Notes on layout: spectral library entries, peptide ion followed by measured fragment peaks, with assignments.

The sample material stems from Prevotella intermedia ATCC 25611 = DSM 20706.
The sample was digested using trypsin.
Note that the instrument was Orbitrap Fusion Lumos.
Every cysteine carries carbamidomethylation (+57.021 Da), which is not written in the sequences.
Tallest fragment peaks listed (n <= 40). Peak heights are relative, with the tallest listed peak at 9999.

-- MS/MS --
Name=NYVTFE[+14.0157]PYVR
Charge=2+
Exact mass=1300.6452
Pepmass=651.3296
| m/z (Th) | rel. int. | annotation |
| :-: | :-: | :-: |
| 88.039 | 190 |  |
| 120.081 | 238 | imm(F) |
| 136.076 | 1504 | imm(Y) |
| 146.060 | 352 |  |
| 173.128 | 151 | int(VT-28) |
| 175.119 | 807 | y1 |
| 191.081 | 328 |  |
| 201.123 | 307 | int(VT) |
| 212.103 | 520 |  |
| 221.128 | 145 |  |
| 233.092 | 944 |  |
| 235.144 | 325 | int(YV-28) |
| 250.119 | 7460 | a2 |
| 261.087 | 247 | b2-17 |
| 261.124 | 226 | int(PY) |
| 263.139 | 224 | int(YV) |
| 272.172 | 154 |  |
| 278.114 | 3308 | b2 |
| 330.181 | 187 | y5-18^2 |
| 359.172 | 405 | b3-18 |
| 360.155 | 434 | b3-17 |
| 360.192 | 155 | int(PYV) |
| 377.182 | 2491 | b3 |
| 392.182 | 147 | int(TFE[+14.0157]) |
| 443.193 | 150 |  |
| 460.219 | 278 | b4-18 |
| 461.204 | 176 | b4-17 |
| 478.230 | 162 | b4 |
| 517.277 | 888 | y4-17 |
| 534.304 | 2627 | y4 |
| 677.362 | 1821 | y5 |
| 800.392 | 160 |  |
| 824.430 | 3427 | y6 |
| 881.452 | 327 |  |
| 907.465 | 142 | y7-18 |
| 913.474 | 194 |  |
| 925.478 | 9999 | y7 |
| 1006.536 | 233 | y8-18 |
| 1024.546 | 5956 | y8 |
| 1197.593 | 688 |  |
Match probability: 0.90

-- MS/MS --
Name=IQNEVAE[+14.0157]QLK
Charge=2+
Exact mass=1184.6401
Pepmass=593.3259
| m/z (Th) | rel. int. | annotation |
| :-: | :-: | :-: |
| 86.096 | 5131 | imm(L/I) |
| 129.102 | 1603 | y1-18 |
| 130.086 | 577 | y1-17 |
| 131.117 | 2998 |  |
| 136.075 | 548 |  |
| 147.112 | 1736 | y1 |
| 178.246 | 512 |  |
| 201.123 | 1229 | int(EV-28) |
| 225.123 | 2103 | b2-17 |
| 229.118 | 547 | int(EV) |
| 242.150 | 4397 | b2 |
| 244.092 | 1064 | int(NE) |
| 260.196 | 918 | y2 |
| 343.161 | 1667 | int(NEV) |
| 355.124 | 919 |  |
| 356.192 | 877 | b3 |
| 370.244 | 557 | y3-18 |
| 371.228 | 745 | y3-17 |
| 388.256 | 1046 | y3 |
| 414.198 | 808 | int(NEVA) |
| 426.199 | 579 |  |
| 454.192 | 578 |  |
| 456.244 | 599 | int(AE[+14.0157]QL) |
| 525.228 | 596 |  |
| 527.779 | 2187 | y9-18^2 |
| 531.314 | 1643 | y4 |
| 602.350 | 4604 | y5 |
| 635.352 | 636 |  |
| 685.312 | 628 |  |
| 701.419 | 3440 | y6 |
| 731.429 | 623 |  |
| 798.407 | 1089 |  |
| 830.461 | 2213 | y7 |
| 845.474 | 951 |  |
| 899.459 | 710 |  |
| 927.479 | 1144 | y8-17 |
| 944.504 | 9999 | y8 |
| 958.554 | 954 |  |
| 1055.537 | 2109 | y9-17 |
| 1072.562 | 572 | y9 |
Match probability: 0.90